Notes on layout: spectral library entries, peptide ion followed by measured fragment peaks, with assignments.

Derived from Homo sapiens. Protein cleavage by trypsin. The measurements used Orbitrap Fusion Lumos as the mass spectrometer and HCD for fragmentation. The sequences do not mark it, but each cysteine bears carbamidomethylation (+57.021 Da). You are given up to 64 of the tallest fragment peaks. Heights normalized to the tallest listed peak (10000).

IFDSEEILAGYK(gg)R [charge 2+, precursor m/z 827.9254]
1426.242 ... 1907
1395.713 ... 2026
1394.691 ... 4158 (y11)
1279.658 ... 3645 (y10)
1063.588 ... 4292 (y8)
934.541 ... 4375 (y7)
821.463 ... 7383 (y6)
709.374 ... 2373
708.381 ... 6431 (y5)
637.342 ... 5317 (y4)
417.257 ... 1821 (y2)
356.697 ... 1498
240.025 ... 1514
236.814 ... 1539
233.165 ... 2466 (a2)
229.025 ... 1572
205.194 ... 1675
178.227 ... 8521
178.207 ... 10000
148.837 ... 1305
Estimated probability: 99%